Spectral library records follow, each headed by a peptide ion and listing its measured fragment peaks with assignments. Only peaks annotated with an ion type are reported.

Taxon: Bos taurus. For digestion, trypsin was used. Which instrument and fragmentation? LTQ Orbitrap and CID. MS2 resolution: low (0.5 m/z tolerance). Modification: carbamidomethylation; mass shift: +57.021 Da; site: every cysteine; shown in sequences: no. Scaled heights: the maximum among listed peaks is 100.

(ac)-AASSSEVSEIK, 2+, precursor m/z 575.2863
260.19	47	y2
341.11	20	b4-H2O
389.31	47	y3
476.32	64	y4
674.19	49	b7
704.54	26	y6
761.23	88	b8
878.40	59	y8
965.52	30	y9
1003.39	100	b10
Confidence: confident

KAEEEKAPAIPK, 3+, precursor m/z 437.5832
147.23	14	y1
226.17	22	y2-H2O
244.04	59	y2
263.14	39	b7+++ or y5++
311.28	15	b3-H2O
385.03	41	b7-H2O++
393.97	25	b7++
440.28	19	b4-H2O
525.42	83	y5
526.50	18	y5 M+1
534.45	54	b10++
556.44	18	y10++
569.32	16	b5-H2O
587.47	15	b5
592.05	100	y11++
596.53	28	y6
597.41	14	y6 M+1
Confidence: confident

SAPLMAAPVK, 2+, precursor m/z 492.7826
343.23	5	y3
413.84	100	y8++
553.51	2	b6-H2O
571.22	2	b6
616.30	8	y6
642.33	2	b7
729.63	2	y7
826.54	4	y8
Confidence: confident